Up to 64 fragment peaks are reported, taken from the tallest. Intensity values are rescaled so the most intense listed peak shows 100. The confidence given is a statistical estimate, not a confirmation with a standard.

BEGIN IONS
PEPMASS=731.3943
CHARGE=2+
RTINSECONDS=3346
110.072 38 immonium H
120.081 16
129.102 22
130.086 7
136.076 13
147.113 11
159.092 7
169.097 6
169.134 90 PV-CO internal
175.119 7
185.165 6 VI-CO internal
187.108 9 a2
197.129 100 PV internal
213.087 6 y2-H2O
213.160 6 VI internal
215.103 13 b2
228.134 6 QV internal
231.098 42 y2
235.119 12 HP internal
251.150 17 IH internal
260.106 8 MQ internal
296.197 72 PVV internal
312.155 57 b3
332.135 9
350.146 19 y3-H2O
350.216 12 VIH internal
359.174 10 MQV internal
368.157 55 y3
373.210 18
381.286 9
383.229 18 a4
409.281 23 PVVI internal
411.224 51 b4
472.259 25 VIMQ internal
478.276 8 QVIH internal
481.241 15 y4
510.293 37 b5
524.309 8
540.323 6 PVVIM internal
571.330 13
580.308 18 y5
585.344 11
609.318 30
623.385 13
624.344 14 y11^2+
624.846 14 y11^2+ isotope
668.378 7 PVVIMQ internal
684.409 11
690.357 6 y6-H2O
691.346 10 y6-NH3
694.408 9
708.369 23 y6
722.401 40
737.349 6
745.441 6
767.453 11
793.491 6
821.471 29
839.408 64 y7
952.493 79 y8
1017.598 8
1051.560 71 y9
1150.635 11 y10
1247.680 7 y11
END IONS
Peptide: VDPVVIMQVIHPD (prob. 0.99)
Modifications: none; Molecular formula: C66H108N16O19S; Theoretical neutral mass: 1460.7697 Da; Error: +2.9 ppm; Bonds covered: 10 of 12; Order taken from the database: V1-D2, P12-D13

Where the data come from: organism=Homo sapiens. Peptides were fragmented with HCD.